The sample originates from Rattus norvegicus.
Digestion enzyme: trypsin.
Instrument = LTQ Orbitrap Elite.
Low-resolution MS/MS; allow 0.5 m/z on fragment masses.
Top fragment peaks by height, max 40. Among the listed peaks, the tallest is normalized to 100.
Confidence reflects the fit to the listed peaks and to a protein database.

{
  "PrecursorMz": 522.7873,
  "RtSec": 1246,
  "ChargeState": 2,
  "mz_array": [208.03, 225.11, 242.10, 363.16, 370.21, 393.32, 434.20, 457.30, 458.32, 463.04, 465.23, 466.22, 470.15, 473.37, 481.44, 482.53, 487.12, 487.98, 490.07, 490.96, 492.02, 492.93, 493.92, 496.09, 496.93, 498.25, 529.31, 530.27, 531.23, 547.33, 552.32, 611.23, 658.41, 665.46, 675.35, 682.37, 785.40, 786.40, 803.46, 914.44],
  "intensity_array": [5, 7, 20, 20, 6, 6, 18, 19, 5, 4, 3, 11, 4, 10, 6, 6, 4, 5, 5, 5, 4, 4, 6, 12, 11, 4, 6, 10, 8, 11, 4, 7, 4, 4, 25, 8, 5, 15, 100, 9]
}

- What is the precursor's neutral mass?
  In daltons, 1043.560, from (m/z − 1.00728) × 2.

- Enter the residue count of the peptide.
  A total of 9 residues.

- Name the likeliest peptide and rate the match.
  * LQQQLASEK, high

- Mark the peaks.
  225.11,b2-NH3
242.10,b2
363.16,y3
370.21,b3
434.20,y4
457.30,y8-H2O^2
466.22,y8^2
498.25,b4
529.31,y5-H2O
530.27,y5-NH3
547.33,y5
611.23,b5
658.41,y6-NH3
665.46,b6-NH3
675.35,y6
682.37,b6
785.40,y7-H2O
786.40,y7-NH3
803.46,y7
914.44,y8-NH3

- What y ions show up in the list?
  y3, y4, y5, y6, y7 and y8.

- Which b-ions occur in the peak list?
  b2, b3, b4, b5 and b6.

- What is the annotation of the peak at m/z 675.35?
  Ion y6 is the peak at m/z 675.35: the last 6 residues (QLASEK), charge 1+.